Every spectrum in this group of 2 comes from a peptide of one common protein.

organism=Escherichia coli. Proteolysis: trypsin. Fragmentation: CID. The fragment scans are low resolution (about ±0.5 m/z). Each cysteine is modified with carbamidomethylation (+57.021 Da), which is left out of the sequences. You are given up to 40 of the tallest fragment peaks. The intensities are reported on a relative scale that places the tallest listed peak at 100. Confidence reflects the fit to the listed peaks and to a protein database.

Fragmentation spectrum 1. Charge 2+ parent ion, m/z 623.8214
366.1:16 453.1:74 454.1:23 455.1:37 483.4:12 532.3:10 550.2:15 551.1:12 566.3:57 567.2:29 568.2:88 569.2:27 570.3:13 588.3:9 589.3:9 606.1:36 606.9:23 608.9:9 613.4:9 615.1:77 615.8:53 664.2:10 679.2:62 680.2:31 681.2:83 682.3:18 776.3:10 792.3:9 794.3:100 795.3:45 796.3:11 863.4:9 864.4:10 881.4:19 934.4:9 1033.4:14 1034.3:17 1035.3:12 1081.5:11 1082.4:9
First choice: VNPGSIILSAEM(ox)
ID confidence: firm
Next best: none close
Fragment annotation: y3 366.1, y4 453.1, y4 M+1 454.1, b5 455.1, b6-H2O 550.2, y5 566.3, b6 568.2, b6 M+1 569.2, parent-H2O^2+ 615.1, b7-NH3 664.2, y6 679.2, y6 M+1 680.2, b7 681.2, b7 M+1 682.3, b8-H2O 776.3, y7 792.3, b8 794.3, b8 M+1 795.3, b9-H2O 863.4, b9-NH3 864.4, b9 881.4, b10-H2O 934.4, y10 1033.4, b11 1081.5, b11 M+1 1082.4

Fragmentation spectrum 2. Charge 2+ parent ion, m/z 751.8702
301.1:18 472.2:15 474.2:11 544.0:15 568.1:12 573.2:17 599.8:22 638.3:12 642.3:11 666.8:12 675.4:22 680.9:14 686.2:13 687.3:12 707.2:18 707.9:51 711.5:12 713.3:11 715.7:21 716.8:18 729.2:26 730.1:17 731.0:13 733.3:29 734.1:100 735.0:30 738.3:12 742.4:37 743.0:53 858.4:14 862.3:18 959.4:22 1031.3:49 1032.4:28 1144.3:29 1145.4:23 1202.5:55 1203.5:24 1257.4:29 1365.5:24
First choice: HM(diox)GWTEAADLIVK
ID confidence: good
Next best: none close
Fragment annotation: b2 301.1, y4 472.2, b4 544.0, y10^2+ 573.2, y7 729.2, parent-H2O^2+ 743.0, y8 858.4, y9 959.4, b9 1031.3, b9 M+1 1032.4, b10 1144.3, b10 M+1 1145.4, y11 1202.5, y11 M+1 1203.5, b11 1257.4, y12 1365.5

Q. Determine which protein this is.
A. Isocitrate dehydrogenase [NADP] (icd, P08200).

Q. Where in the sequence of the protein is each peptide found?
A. VNPGSIILSAEM (351-362), HMGWTEAADLIVK (366-378).

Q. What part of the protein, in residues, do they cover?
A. The covered part amounts to 25 of 416 residues (6%).